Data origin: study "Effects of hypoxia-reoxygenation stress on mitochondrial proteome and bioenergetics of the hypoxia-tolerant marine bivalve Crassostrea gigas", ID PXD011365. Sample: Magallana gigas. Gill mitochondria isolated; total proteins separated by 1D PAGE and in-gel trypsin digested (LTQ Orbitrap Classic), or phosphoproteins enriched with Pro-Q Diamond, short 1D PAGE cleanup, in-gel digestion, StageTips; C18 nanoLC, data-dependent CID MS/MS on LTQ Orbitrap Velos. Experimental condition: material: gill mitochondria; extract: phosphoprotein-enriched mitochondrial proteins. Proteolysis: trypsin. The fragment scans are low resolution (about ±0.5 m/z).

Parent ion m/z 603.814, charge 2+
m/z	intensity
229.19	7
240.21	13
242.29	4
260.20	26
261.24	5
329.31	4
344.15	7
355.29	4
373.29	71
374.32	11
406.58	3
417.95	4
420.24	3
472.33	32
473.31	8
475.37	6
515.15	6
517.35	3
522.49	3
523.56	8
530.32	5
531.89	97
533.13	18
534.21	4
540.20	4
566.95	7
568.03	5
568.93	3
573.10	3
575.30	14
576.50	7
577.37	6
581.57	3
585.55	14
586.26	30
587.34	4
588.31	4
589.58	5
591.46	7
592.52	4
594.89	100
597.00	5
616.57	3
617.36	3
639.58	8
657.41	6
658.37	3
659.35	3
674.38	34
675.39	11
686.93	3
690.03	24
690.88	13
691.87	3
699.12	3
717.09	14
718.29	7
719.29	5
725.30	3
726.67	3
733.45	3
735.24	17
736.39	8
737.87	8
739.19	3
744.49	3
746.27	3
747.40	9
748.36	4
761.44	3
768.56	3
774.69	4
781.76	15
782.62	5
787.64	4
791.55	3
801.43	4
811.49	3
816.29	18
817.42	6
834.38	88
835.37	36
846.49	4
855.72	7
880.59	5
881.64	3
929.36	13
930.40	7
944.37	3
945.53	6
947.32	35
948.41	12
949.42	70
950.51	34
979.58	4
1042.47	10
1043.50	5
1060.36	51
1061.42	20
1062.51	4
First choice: GSLDC(cam)AMVIIK
Certainty: 99%
Modifications: carbamidomethylation on C5 | Chemical formula: C51H91N13O16S2 | Monoisotopic mass: 1205.6148 Da | Backbone bonds with an ion: 9 of 10 | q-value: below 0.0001 | Order not shown by the fragments: A6-M7
Explained peaks:
260.20 y(2)
373.29 y(3)
472.33 y(4)
674.38 y(6)
834.38 y(7)
949.42 y(8)
531.89 y(9)++
575.30 y(10)++
735.24 b(7)
947.32 b(9)
1060.36 b(10)
657.41 y(6)-NH3
240.21 b(3)-H2O
515.15 b(5)-H2O
816.29 b(8)-H2O
929.36 b(9)-H2O
1042.47 b(10)-H2O
586.26 b(6)-H2O or y(5)-NH3
594.89 p-H2O++
374.32 y(3) isotope
473.31 y(4) isotope
658.37 y(6)-NH3 isotope
675.39 y(6) isotope
736.39 b(7) isotope
835.37 y(7) isotope
930.40 b(9)-H2O isotope
948.41 b(9) isotope
950.51 y(8) isotope
1043.50 b(10)-H2O isotope
1061.42 b(10) isotope